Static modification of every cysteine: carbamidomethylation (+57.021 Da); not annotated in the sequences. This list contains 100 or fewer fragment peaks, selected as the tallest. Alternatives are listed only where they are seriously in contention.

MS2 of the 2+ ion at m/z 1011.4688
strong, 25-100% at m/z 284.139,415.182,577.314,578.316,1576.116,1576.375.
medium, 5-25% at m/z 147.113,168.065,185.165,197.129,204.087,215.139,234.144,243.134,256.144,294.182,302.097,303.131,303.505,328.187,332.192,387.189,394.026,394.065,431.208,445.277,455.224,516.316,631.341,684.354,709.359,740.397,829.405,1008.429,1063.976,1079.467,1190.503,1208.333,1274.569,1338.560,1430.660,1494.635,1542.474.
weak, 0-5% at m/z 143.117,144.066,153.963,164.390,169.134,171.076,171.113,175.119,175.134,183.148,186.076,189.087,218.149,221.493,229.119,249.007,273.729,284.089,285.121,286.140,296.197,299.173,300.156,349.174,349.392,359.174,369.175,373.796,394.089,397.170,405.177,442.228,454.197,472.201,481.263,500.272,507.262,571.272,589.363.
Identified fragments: [(147.113, "y1"), (218.149, "y2"), (332.192, "y3"), (445.277, "y4"), (516.316, "y5"), (631.341, "y6"), (1008.429, "y9"), (1079.467, "y10"), (1338.560, "y12"), (243.134, "b2"), (300.156, "b3"), (415.182, "b4"), (684.354, "b7"), (829.405, "y8-CH4SO"), (1190.503, "y11-NH3"), (1274.569, "y12-CH4SO"), (1430.660, "y14-CH4SO"), (397.170, "b4-H2O"), (215.139, "a2"), (387.189, "a4"), (284.089, "int. EGD-H2O"), (286.140, "int. GDI"), (299.173, "int. AIN"), (302.097, "int. EGD"), (359.174, "int. VMQ")]
First choice: LEGDIGVMQADM(ox)DDAINAK
Est. probability: 0.90
Precursor mass error: +7.4 ppm | Share of listed intensity explained: 32% | Bond coverage: 12 of 18 | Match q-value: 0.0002 | Neutral mass: 2020.923 Da | Order not fixed by the main ion series: L1-E2, I5-V7, M8-Q9, D11-D13

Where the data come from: Sample: Schistosoma mansoni. The sample: material: esophageal fragment; time: adult, 45 days after mouse infection. Protease for the digest: trypsin.